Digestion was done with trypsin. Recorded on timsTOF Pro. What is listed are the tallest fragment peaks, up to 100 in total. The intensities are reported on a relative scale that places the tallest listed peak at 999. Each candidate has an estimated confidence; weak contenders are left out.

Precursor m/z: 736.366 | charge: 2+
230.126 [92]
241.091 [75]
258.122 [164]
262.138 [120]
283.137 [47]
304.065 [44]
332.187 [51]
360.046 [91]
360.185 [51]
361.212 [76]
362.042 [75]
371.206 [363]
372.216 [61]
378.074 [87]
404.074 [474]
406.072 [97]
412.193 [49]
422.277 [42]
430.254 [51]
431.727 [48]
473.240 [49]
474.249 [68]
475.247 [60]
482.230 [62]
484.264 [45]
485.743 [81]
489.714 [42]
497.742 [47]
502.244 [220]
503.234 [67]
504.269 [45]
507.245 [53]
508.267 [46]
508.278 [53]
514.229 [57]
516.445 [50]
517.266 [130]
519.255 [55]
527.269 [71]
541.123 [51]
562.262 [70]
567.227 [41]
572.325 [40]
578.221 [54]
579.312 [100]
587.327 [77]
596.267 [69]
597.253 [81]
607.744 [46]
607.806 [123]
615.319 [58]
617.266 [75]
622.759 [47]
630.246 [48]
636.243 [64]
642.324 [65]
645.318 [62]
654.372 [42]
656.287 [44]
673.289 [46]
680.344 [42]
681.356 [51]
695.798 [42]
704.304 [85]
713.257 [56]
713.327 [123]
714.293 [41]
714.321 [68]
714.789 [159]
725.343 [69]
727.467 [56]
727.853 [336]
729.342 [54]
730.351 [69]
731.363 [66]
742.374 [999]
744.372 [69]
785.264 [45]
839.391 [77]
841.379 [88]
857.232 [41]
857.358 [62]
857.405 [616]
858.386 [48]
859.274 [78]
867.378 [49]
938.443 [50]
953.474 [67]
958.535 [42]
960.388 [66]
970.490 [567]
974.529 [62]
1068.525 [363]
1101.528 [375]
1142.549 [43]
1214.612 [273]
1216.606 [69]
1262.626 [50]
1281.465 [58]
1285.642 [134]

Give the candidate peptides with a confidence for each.
1) WALMIDPQGQANK [0.99]

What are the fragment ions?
{"332.19": "y(3)", "517.27": "y(5)", "645.32": "y(6)", "742.37": "y(7)", "857.41": "y(8)", "970.49": "y(9)", "485.74": "y(9)(2+)", "1101.53": "y(10)", "1214.61": "y(11)", "607.81": "y(11)(2+)", "1285.64": "y(12)", "258.12": "b(2)", "371.21": "b(3)", "502.24": "b(4)", "615.32": "b(5)", "730.35": "b(6)", "725.34": "y(7)-17", "839.39": "y(8)-18", "953.47": "y(9)-17", "938.44": "b(8)-17", "230.13": "a(2)", "474.25": "a(4)", "727.85": "prec-17(2+)", "283.14": "int. PQG", "473.24": "int. LMID", "482.23": "int. PQGQA"}

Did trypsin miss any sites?
None.

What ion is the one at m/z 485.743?
m/z 485.743 corresponds to y(9)(2+), i.e. the last 9 residues (IDPQGQANK), charge 2+.